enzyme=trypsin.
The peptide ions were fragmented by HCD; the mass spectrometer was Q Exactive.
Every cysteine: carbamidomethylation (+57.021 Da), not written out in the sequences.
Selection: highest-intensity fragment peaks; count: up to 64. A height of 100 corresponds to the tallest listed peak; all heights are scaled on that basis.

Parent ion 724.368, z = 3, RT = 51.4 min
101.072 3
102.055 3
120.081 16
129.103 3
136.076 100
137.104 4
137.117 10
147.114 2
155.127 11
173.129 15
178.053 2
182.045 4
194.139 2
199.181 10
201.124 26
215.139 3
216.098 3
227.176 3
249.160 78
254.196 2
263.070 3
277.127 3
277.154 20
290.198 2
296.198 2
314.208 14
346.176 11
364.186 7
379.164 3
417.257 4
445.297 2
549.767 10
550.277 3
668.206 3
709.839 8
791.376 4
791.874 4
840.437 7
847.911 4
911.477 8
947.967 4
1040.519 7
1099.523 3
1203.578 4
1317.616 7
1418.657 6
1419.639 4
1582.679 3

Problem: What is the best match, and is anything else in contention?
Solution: YISLIYTNYEAGK(+8.01)DDYVK(+8.01), probability 99%

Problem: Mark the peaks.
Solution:
102.06 → imm(E)
136.08 → imm(Y)
137.12 → y1-H2O
155.13 → y1
173.13 → IS-CO internal
194.14 → GK(+8.01) internal
199.18 → LI-CO internal
201.12 → IS internal
216.10 → TN internal
227.18 → LI internal
249.16 → a2
254.20 → y2
277.15 → b2
296.20 → ISL-H2O internal
314.21 → ISL internal
346.18 → b3-H2O
364.19 → b3
417.26 → y3
709.84 → y12²⁺
791.38 → y13²⁺
791.87 → y13²⁺ isotope
840.44 → y7
847.91 → y14²⁺
911.48 → y8
947.97 → y16²⁺
1040.52 → y9
1203.58 → y10
1317.62 → y11
1418.66 → y12